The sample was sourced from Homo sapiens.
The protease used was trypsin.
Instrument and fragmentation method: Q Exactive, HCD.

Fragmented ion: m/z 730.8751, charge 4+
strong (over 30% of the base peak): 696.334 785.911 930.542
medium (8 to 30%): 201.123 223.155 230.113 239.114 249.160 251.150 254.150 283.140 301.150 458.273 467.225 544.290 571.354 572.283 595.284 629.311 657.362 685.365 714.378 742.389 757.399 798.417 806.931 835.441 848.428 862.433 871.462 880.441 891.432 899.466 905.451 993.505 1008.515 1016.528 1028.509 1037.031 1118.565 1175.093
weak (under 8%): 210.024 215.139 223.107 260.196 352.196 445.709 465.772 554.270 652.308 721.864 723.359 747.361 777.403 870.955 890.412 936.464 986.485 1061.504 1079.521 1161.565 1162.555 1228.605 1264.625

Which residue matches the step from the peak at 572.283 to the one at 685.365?
Subtraction gives 113.082, which matches the residue mass of leucine or isoleucine (L/I) (113.084).

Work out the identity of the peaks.
- 467.225: y3+
- 595.284: y4+
- 696.334: y5+
- 890.412: y6+
- 445.709: y6++
- 1228.605: y9+
- 742.389: y11++
- 785.911: y12++
- 835.441: y13++
- 899.466: y14++
- 993.505: y16++
- 1037.031: y17++
- 1118.565: y18++
- 1175.093: y19++
- 936.464: y23+++
- 572.283: b5+
- 685.365: b6+
- 848.428: b7+
- 777.403: y12-NH3++
- 1028.509: y17-NH3++
- 554.270: b5-H2O+
- 544.290: a5+
- 352.196: THL internal

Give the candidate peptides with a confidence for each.
LGYTHLYSSTQVSVRPLQH(cam)TQYER
Confidence: 90%

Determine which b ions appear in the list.
b5, b6 and b7.

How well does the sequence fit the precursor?
Calculation gives m/z 730.8730, hence an error of +2.9 ppm.